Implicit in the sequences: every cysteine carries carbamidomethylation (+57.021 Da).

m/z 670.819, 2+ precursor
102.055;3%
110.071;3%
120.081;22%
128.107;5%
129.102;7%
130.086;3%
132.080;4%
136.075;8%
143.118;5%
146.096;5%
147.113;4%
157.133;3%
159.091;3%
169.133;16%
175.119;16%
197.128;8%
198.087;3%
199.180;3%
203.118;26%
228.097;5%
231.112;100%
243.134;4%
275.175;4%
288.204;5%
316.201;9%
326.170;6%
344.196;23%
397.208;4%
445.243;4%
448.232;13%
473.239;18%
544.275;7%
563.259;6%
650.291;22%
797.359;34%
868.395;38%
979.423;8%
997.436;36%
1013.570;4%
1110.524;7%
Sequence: (+26)-FGIEAFSDCLR - 0.90
Modified residues: an acetaldehyde adduct on the N-terminus
Theoretical neutral mass: 1339.6231 Da
Share of listed intensity explained: 81%
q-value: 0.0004
Taxon: Mus musculus
Peak labels:
- 231.11: b2
- 868.40: y7
- 997.44: y8
- 797.36: y6
- 203.12: a2
- 344.20: b3
- 650.29: y5
- 120.08: imm. F
- 473.24: b4
- 175.12: y1
- 448.23: y3
- 316.20: a3
- 979.42: y8-H2O
- 1110.52: y9
- 544.28: b5
- 563.26: y4
- 288.20: y2
- 146.10: a1
- 243.13: int. IE
- 445.24: a4
- 102.06: imm. E

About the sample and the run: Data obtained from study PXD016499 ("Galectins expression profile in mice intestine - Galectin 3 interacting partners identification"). The sample was taken from Mus musculus. Experimental condition: strain: C57BL/6; material: jejunum enterocytes. The proteins underwent trypsin digestion. Peptide fragmentation: HCD.